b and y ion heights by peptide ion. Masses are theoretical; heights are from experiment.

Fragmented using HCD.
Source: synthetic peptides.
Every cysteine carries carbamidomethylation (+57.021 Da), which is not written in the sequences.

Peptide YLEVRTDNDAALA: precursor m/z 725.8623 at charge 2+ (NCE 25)
203.139	689	y2
274.176	60	y3
345.213	20	y4
406.197	10	b3
505.266	10	b4
553.759	300	b9²⁺
589.278	669	b10²⁺
624.796	619	b11²⁺
661.367	30	b5
681.338	80	b12²⁺
762.414	10	b6
877.441	30	b7
991.484	30	b8
1106.511	60	b9
1177.548	170	b10
1248.585	999	b11

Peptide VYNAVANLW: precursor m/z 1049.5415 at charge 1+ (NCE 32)
205.097	60	y1
263.139	250	b2
318.181	130	y2
377.182	729	b3
448.219	999	b4
547.287	180	b5
618.325	110	b6
732.367	50	b7
845.452	100	b8

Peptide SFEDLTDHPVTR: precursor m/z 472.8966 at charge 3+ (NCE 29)
175.119	108	y1
235.108	203	b2
236.648	27	y4²⁺
276.167	27	y2
305.177	95	y5²⁺
362.690	67	y6²⁺
375.235	27	y3
413.214	189	y7²⁺
469.756	297	y8²⁺
472.288	999	y4
527.270	472	y9²⁺
591.791	932	y10²⁺
609.347	243	y5
665.325	95	y11²⁺
724.374	149	y6
825.421	175	y7
938.505	27	y8

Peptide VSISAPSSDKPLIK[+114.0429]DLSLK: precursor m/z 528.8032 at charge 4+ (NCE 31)
147.113	160	y1
187.108	290	b2
260.197	100	y2
347.229	150	y3
387.224	20	b4
409.243	30	y6²⁺
458.261	40	b5
460.313	180	y4
465.785	20	y7²⁺
552.317	809	y14³⁺
570.853	120	y9²⁺
575.340	200	y5
575.996	30	y15³⁺
634.900	150	y10²⁺
692.414	80	y11²⁺
735.930	270	y12²⁺
779.446	599	y13²⁺
817.478	230	y6
827.972	999	y14²⁺
863.491	200	y15²⁺
907.007	440	y16²⁺
930.562	80	y7
1043.646	40	y8

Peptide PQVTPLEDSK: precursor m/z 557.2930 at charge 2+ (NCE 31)
147.113	80	y1
226.119	999	b2
234.145	300	y2
325.187	300	b3
344.679	70	y6²⁺
349.172	120	y3
395.203	10	y7²⁺
426.235	180	b4
478.214	90	y4
508.767	20	y9²⁺
591.298	30	y5
636.372	20	b6
688.351	729	y6
789.399	509	y7
880.441	60	b8
888.467	759	y8
1016.526	130	y9

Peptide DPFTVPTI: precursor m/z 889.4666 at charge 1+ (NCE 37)
213.087	999	b2
233.150	484	y2
330.202	605	y3
360.155	818	b3
429.271	61	y4
461.203	545	b4
560.271	61	b5

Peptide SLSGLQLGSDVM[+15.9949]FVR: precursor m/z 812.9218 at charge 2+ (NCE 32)
175.119	180	y1
201.123	240	b2
288.155	60	b3
345.177	130	b4
421.256	70	y3
458.261	120	b5
586.320	80	b6
667.360	180	y5
782.387	110	y6
869.419	130	y7
926.440	999	y8
1039.524	500	y9
1167.583	330	y10
1424.720	100	y13

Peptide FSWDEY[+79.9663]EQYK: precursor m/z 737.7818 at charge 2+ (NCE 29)
147.113	130	y1
235.108	210	b2
310.176	150	y2
438.235	80	y3
567.277	100	y4
620.732	200	y8²⁺
664.248	30	y9²⁺
810.307	240	y5
939.350	370	y6
1054.376	999	y7
1240.456	360	y8
1327.488	160	y9

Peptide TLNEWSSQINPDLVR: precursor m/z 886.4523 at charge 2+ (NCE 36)
175.119	290	y1
215.139	310	b2
274.187	110	y2
329.182	230	b3
387.271	619	y3
458.225	160	b4
502.298	50	y4
599.351	559	y5
644.304	50	b5
713.394	509	y6
731.336	40	b6
826.478	390	y7
954.537	200	y8
1041.569	539	y9
1128.601	999	y10
1314.680	460	y11
1443.723	110	y12
1557.766	80	y13